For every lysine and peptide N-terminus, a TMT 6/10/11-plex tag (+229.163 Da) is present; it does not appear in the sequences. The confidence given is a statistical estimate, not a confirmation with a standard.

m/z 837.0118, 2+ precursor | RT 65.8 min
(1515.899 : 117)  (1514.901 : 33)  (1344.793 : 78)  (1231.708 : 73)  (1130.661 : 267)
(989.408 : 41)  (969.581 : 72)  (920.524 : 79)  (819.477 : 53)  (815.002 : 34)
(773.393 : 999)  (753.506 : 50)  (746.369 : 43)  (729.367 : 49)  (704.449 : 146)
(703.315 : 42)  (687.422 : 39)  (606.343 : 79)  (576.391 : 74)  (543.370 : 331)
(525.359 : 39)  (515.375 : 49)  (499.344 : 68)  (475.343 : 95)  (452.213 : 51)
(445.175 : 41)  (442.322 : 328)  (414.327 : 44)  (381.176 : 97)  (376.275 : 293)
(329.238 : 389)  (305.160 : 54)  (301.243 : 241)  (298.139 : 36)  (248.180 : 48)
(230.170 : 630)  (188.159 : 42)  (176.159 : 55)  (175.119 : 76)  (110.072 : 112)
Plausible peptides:
- VLTPLTDQTVK (confident, 99%)
Modifications: only the fixed ones | Precursor error: -5.1 ppm | Intensity explained: 61% | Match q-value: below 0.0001 | Taxon: Equus caballus
Assigned peaks: 230.170 (tag ion) | 329.238 (b1) | 543.370 (b3) | 442.322 (b2) | 376.275 (y1) | 1130.661 (y8) | 301.243 (a1) | 704.449 (y4) | 475.343 (y2) | 920.524 (y6) | 1344.793 (y10) | 576.391 (y3) | 1231.708 (y9) | 969.581 (b7) | 819.477 (y5) | 753.506 (b5) | 515.375 (a3) | 414.327 (a2) | 525.359 (b3-H2O) | 687.422 (y4-NH3)

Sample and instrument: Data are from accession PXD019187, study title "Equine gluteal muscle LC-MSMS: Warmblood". Biological source: Equus caballus. Sample conditions: strain: Warmblood; material: gluteus medius muscle; mixed groups: myofibrillar myopathy and control horses in one TMT10 set; extract: RIPA buffer protein extract, tryptic peptides. Cleaved with trypsin. The instrument in this experiment was Q Exactive HF.